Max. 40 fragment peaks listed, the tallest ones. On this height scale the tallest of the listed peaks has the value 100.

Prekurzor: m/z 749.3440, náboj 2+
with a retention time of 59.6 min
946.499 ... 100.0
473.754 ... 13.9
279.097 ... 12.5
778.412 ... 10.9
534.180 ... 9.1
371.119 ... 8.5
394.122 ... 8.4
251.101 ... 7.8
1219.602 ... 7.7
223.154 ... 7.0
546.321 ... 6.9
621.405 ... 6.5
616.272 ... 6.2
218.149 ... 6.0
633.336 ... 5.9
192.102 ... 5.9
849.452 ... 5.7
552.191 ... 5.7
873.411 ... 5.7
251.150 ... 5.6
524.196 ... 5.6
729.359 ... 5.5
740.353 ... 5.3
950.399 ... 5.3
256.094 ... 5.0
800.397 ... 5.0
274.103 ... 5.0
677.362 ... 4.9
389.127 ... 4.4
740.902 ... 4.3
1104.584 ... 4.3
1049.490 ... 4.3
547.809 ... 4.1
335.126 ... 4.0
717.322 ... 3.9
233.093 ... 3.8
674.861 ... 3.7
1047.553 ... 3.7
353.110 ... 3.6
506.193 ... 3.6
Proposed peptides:
1. YDDGTPATMSQIAK [99%]
Modifications: none
Explained intensity: 71%
Backbone bonds with an ion: 9 of 13
Specificity: one end was not made by the enzyme
Residues the ladder does not order: Y1-D2, S10-I12, A13-K14
Identified fragments: 218.149 y(2)+, 233.093 internal TM, 251.101 a(2)+, 256.094 internal DGT-H2O, 274.103 internal DGT, 279.097 b(2)+, 389.127 internal DDGT, 394.122 b(3)+, 473.754 y(9)++, 524.196 a(5)+, 534.180 b(5)-H2O+, 546.321 y(5)+, 552.191 b(5)+, 616.272 internal PATMSQ, 677.362 y(6)+, 778.412 y(7)+, 849.452 y(8)+, 946.499 y(9)+, 1047.553 y(10)+, 1104.584 y(11)+, 1219.602 y(12)+

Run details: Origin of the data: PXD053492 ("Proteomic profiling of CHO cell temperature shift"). The sample was obtained from Cricetulus griseus. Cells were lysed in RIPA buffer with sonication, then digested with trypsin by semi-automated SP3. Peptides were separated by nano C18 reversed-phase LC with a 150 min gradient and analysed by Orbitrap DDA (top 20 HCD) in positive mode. Recorded for this sample: strain: CHO-K1 (monoclonal antibody producing); material: cells; medium: SFM-II; treatment: temperature shift to 31 °C. Protein digestion was performed with trypsin. Instrument = Orbitrap Eclipse; fragmentation = HCD.